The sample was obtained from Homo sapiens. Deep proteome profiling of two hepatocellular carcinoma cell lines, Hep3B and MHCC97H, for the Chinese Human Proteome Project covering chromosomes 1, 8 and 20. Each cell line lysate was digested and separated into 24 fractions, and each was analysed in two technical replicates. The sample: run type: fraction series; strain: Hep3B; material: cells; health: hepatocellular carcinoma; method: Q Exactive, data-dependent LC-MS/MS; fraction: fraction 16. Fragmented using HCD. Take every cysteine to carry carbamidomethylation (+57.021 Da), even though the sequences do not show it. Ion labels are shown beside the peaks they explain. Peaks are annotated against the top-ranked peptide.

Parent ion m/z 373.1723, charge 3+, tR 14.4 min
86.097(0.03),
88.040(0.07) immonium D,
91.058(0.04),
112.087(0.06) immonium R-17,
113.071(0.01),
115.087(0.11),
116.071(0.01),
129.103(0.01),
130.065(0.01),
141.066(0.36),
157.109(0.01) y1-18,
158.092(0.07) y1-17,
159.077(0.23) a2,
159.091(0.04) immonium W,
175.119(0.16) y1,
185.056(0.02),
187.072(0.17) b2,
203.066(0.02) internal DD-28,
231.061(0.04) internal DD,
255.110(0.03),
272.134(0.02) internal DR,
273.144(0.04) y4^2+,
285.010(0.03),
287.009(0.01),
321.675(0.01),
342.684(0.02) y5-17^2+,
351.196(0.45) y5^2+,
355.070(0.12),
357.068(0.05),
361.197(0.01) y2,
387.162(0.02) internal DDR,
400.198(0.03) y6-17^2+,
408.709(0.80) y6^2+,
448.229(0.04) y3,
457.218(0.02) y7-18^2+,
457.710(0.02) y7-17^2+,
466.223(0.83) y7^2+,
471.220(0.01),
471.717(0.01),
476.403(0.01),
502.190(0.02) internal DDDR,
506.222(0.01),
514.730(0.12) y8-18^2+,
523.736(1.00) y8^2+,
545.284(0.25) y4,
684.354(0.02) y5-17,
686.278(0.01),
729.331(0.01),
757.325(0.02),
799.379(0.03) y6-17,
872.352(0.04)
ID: ADDDRPSWR, 0.99
PTMs: none
Calculated monoisotopic mass: 1116.4948 Da
Cleavages seen: 8 of 8
Taxon: Homo sapiens